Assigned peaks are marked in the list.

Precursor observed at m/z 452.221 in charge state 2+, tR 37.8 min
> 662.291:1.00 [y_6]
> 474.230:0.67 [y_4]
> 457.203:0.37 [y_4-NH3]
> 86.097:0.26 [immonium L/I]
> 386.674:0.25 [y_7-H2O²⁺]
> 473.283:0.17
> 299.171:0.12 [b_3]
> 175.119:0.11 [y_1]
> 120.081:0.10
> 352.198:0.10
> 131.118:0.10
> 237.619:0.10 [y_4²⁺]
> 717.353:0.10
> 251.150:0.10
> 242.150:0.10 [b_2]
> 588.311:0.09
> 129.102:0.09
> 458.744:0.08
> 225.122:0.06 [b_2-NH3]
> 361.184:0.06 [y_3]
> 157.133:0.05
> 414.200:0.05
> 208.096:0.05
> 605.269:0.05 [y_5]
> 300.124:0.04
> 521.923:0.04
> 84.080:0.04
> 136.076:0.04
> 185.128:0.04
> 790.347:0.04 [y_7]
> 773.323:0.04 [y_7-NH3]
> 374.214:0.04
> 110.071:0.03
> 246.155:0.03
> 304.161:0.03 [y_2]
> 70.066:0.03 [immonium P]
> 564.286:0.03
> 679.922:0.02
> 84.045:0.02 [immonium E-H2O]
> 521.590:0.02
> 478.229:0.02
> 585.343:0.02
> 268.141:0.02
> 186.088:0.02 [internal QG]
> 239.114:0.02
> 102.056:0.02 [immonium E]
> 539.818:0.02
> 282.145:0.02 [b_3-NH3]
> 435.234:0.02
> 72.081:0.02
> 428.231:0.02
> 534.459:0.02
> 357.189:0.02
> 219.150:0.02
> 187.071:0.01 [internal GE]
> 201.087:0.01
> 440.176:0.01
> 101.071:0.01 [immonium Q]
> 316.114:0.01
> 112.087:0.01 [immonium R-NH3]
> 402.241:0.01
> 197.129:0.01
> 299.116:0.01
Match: LQGMP[Oxidation]GER (very high, 99%)
Modifications: oxidation on P5; Matched intensity: 66%; Measured neutral mass: 902.427 Da

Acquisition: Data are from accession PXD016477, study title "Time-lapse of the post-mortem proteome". Sample source (organism): Mus musculus. Recorded for this sample: strain: CBB6F1; material: mandible (dentary); genotype: wild type; treatment: post-mortem at 21 °C; time: 24 h post-mortem. Protein digestion was performed with trypsin. The spectra were recorded on Q Exactive.